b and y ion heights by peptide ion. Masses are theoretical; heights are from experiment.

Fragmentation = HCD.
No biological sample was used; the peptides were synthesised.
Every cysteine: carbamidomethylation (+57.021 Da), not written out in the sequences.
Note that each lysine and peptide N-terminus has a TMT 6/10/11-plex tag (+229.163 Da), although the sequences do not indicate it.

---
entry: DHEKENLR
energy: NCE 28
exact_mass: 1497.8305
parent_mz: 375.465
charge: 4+
mz: [175.119, 241.632, 288.203, 306.153, 323.524, 345.197, 366.538, 385.554, 402.246, 404.552, 444.777, 482.256, 484.782, 509.298, 531.289]
intensity: [20, 42, 8, 29, 31, 26, 19, 13, 17, 16, 100, 46, 5, 87, 33]
ion: ["y1", "b2++", "y2", "b3++", "b4+++", "b1", "b5+++", "y7+++", "y3", "b6+++", "y5++", "b2", "b4++", "y6++", "y4"]

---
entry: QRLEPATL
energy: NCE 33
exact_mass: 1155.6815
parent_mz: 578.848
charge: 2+
mz: [132.102, 233.150, 304.187, 358.229, 378.732, 401.239, 427.258, 462.777, 513.301, 627.414, 756.457, 799.467, 924.546, 1025.594]
intensity: [9, 40, 2, 5, 100, 29, 14, 48, 78, 4, 25, 3, 15, 5]
ion: ["y1", "y2", "y3", "b1", "b4++", "y4", "b5++", "b6++", "b7++", "b3", "b4", "y7", "b6", "b7"]

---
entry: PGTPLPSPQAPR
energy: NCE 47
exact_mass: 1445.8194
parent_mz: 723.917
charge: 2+
mz: [175.119, 272.172, 327.223, 343.209, 384.244, 471.267, 485.292, 568.320, 582.345, 655.352, 695.429, 752.405, 792.482, 865.489, 879.514, 962.542, 1120.611]
intensity: [46, 57, 3, 23, 68, 3, 100, 36, 4, 5, 64, 30, 1, 4, 14, 30, 4]
ion: ["y1", "y2", "b1", "y3", "b2", "y4", "b3", "y5", "b4", "y6", "b5", "y7", "b6", "y8", "b7", "y9", "y11"]

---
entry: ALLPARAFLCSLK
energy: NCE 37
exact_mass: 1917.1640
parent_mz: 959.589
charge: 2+
mz: [301.207, 376.276, 414.291, 489.360, 527.375, 576.392, 612.360, 671.897, 695.465, 696.405, 715.413, 736.422, 752.947, 771.955, 809.489, 849.507, 851.566, 996.575, 1067.612, 1069.672, 1182.756, 1223.713, 1342.787, 1391.803, 1429.819, 1504.887, 1542.903, 1617.971]
intensity: [38, 60, 82, 16, 100, 19, 5, 5, 6, 26, 13, 22, 12, 7, 12, 16, 15, 17, 22, 7, 8, 4, 4, 72, 12, 18, 22, 18]
ion: ["b1", "y1", "b2", "y2", "b3", "y3", "y8++", "b10++", "b5", "y10++", "b11++", "y4", "y11++", "b12++", "y12++", "y5", "b6", "y6", "y7", "b8", "b9", "y8", "b10", "y10", "b11", "y11", "b12", "y12"]

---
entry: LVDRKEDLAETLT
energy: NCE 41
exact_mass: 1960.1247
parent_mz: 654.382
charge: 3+
mz: [120.066, 233.150, 343.254, 357.229, 442.323, 557.350, 657.893, 714.435, 749.953, 814.475, 864.998, 1314.778]
intensity: [36, 15, 22, 6, 10, 34, 100, 19, 40, 58, 9, 4]
ion: ["y1", "y2", "b1", "b4++", "b2", "b3", "b7++", "b8++", "b9++", "b10++", "b11++", "b7"]

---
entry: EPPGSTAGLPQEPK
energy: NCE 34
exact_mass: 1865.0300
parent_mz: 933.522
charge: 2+
mz: [359.213, 376.276, 456.266, 473.328, 602.371, 610.340, 697.372, 705.893, 730.430, 754.420, 798.419, 827.482, 869.457, 926.478, 940.567, 997.588, 1039.562, 1068.625, 1169.673, 1264.673, 1313.726, 1393.716, 1410.779, 1507.832]
intensity: [54, 6, 10, 67, 7, 2, 4, 4, 2, 100, 3, 59, 6, 9, 3, 5, 17, 3, 2, 1, 2, 4, 2, 7]
ion: ["b1", "y1", "b2", "y2", "y3", "b4", "b5", "y12++", "y4", "y13++", "b6", "y5", "b7", "b8", "y6", "y7", "b9", "y8", "y9", "b11", "y11", "b12", "y12", "y13"]

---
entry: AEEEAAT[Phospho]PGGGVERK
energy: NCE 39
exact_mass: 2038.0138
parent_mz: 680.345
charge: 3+
mz: [266.692, 301.207, 331.213, 376.276, 409.258, 430.250, 437.769, 466.280, 514.806, 532.377, 559.292, 640.832, 688.335, 759.372, 830.409, 931.552, 1028.605]
intensity: [10, 11, 1, 14, 2, 12, 5, 3, 100, 2, 13, 2, 26, 18, 9, 3, 7]
ion: ["y2++", "b1", "y3++", "y1", "y5++", "b2", "y6++", "y7++", "y8++", "y2", "b3", "y10++", "b4", "b5", "b6", "y7", "y8"]

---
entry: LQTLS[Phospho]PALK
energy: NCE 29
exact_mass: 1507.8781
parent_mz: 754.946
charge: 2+
mz: [343.254, 376.276, 471.313, 489.360, 560.397, 572.361, 657.450, 685.445, 824.448, 1020.533, 1038.580, 1133.617]
intensity: [24, 36, 16, 13, 3, 13, 100, 15, 3, 2, 2, 4]
ion: ["b1", "y1", "b2", "y2", "y3", "b3", "y4", "b4", "y5", "b7", "y7", "b8"]

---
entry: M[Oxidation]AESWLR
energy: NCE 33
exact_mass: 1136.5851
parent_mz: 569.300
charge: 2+
mz: [175.119, 288.203, 377.206, 448.243, 474.282, 561.314, 577.285, 664.317, 690.357, 761.394, 850.397, 963.481]
intensity: [100, 5, 7, 2, 5, 37, 13, 10, 5, 19, 11, 6]
ion: ["y1", "y2", "b1", "b2", "y3", "y4", "b3", "b4", "y5", "y6", "b5", "b6"]

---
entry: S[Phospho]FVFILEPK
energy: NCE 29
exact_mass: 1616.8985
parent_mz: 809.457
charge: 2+
mz: [376.276, 397.169, 473.328, 544.237, 602.371, 643.305, 715.455, 790.374, 828.539, 903.458, 975.608, 1016.542, 1074.676, 1145.584, 1221.745]
intensity: [6, 15, 73, 2, 15, 17, 100, 13, 12, 13, 14, 9, 6, 16, 8]
ion: ["y1", "b1", "y2", "b2", "y3", "b3", "y4", "b4", "y5", "b5", "y6", "b6", "y7", "b7", "y8"]

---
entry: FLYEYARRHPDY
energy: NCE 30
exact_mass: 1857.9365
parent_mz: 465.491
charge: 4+
mz: [182.081, 297.108, 377.239, 394.161, 443.582, 457.214, 457.733, 489.268, 490.323, 539.265, 559.961, 603.786, 653.386, 664.869, 685.318, 687.321, 782.429]
intensity: [5, 1, 73, 8, 1, 1, 12, 2, 86, 48, 22, 100, 13, 3, 42, 1, 3]
ion: ["y1", "y2", "b1", "y3", "b8+++", "y10+++", "y7++", "b9+++", "b2", "y8++", "b11+++", "y9++", "b3", "b8++", "y10++", "y5", "b4"]

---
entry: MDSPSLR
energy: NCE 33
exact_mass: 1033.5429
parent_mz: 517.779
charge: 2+
mz: [175.119, 288.203, 361.211, 472.288, 476.238, 559.320, 563.270, 674.347, 747.354, 860.439]
intensity: [69, 4, 11, 9, 96, 100, 24, 11, 36, 18]
ion: ["y1", "y2", "b1", "y4", "b2", "y5", "b3", "y6", "b5", "b6"]

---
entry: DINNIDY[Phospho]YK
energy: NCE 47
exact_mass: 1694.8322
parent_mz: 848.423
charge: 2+
mz: [345.197, 376.276, 458.281, 539.339, 572.324, 686.367, 782.369, 799.451, 914.478]
intensity: [100, 22, 14, 9, 20, 19, 4, 3, 12]
ion: ["b1", "y1", "b2", "y2", "b3", "b4", "y3", "b5", "b6"]